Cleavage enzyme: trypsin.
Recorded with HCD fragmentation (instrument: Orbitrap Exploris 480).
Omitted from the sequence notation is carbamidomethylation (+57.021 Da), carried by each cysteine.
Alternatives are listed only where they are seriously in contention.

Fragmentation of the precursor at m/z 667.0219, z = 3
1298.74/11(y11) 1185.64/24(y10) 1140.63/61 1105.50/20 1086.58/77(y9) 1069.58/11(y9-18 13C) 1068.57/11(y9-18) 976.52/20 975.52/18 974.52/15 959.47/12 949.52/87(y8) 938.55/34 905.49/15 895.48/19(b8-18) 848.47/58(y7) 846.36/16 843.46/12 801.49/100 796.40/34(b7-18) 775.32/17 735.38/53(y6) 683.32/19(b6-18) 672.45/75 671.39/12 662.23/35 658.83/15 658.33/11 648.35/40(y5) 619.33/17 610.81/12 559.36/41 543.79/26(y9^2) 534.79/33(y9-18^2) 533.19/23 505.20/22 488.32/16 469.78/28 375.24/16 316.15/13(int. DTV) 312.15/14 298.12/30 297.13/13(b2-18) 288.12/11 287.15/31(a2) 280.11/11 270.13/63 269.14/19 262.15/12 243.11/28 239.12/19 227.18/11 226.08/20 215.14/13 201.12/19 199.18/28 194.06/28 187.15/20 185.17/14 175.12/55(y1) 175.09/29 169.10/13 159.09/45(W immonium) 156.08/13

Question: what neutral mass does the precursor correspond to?
From (m/z − 1.00728) × 3 we get 1998.044 Da.

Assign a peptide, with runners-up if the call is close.
QWADTVLVHTLSPNVYR
P(correct): 99%

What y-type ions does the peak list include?
y1, y5, y6, y7, y8, y9, y10 and y11.

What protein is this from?
Glutaredoxin domain-containing protein (A0A8R2GBD8), residues 236 to 252.

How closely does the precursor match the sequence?
Computed m/z 667.0180, giving +5.8 ppm error.

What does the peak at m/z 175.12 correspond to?
m/z 175.12 corresponds to y1, i.e. the last residue (R), charge 1+.